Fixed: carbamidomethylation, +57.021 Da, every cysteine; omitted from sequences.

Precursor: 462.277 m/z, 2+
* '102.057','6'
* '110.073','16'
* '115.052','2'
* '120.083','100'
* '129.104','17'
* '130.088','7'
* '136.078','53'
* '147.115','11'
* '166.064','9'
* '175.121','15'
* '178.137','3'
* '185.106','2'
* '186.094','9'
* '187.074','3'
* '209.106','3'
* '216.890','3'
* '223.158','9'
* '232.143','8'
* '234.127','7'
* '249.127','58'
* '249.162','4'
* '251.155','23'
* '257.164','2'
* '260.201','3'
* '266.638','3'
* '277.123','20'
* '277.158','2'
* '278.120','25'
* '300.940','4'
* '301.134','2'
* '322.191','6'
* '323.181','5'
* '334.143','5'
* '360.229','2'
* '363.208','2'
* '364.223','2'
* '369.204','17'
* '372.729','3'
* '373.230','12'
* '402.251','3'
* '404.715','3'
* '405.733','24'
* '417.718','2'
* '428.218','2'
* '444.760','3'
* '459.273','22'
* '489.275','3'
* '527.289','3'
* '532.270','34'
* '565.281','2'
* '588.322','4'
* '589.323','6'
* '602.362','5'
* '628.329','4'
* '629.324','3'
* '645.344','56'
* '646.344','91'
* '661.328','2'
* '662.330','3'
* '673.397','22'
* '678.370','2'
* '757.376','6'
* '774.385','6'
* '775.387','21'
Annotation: 147.115 -> y1, 360.229 -> y3, 489.275 -> y4, 602.362 -> y5, 673.397 -> y6, 405.733 -> y7++, 251.155 -> b2, 322.191 -> b3, 678.370 -> b6, 129.104 -> y1-H2O, 130.088 -> y1-NH3, 223.158 -> a2, 102.057 -> Imm-E, 110.073 -> Imm-H
Possible peptides: {"LHAIENVK": "99%"}
PTMs: none; Bonds covered: 7 of 7; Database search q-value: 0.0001; Organism: Carnobacterium maltaromaticum; Neutral mass: 922.539 Da
Probably co-isolated: FEGEGGAVR/2 at m/z 461.23, with 175.121 -> y1, 277.123 -> b2, 334.143 -> b3, 402.251 -> y4, 459.273 -> y5, 588.322 -> y6, 645.344 -> y7, 774.385 -> y8

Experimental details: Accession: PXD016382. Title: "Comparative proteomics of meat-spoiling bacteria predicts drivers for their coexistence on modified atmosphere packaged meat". Conditions of this sample: material: bacterial cells; medium: meat simulation medium; time: exponential growth phase. Protein digestion was performed with trypsin. Acquisition details: instrument Q Exactive HF-X, fragmentation HCD.